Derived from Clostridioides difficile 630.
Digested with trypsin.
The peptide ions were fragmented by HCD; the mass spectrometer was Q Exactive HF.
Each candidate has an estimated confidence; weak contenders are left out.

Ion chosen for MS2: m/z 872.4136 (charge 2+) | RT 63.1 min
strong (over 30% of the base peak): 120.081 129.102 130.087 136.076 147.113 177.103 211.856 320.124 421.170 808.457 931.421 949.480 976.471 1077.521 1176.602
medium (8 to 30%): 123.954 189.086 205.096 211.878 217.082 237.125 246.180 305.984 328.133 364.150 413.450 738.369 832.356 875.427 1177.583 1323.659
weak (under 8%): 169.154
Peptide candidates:
#1 GFDTFVTTHYEEAVK (confidence 0.99)
Molecular formula: C80H114N18O26
Calculated monoisotopic mass: 1742.8152 Da
Taxon: Clostridioides difficile
Labelled peaks: 1077.52 (y(9)); 1176.60 (y(10)); 177.10 (a(2)); 120.08 (imm(F)); 129.10 (y(1)-H2O); 320.12 (b(3)); 976.47 (y(8)); 130.09 (y(1)-NH3); 147.11 (y(1)); 136.08 (imm(Y)); 421.17 (b(4)); 875.43 (y(7)); 205.10 (b(2)); 217.08 (int DT); 1323.66 (y(11)); 738.37 (y(6)); 364.15 (int FDT); 246.18 (y(2)); 189.09 (int DT-CO)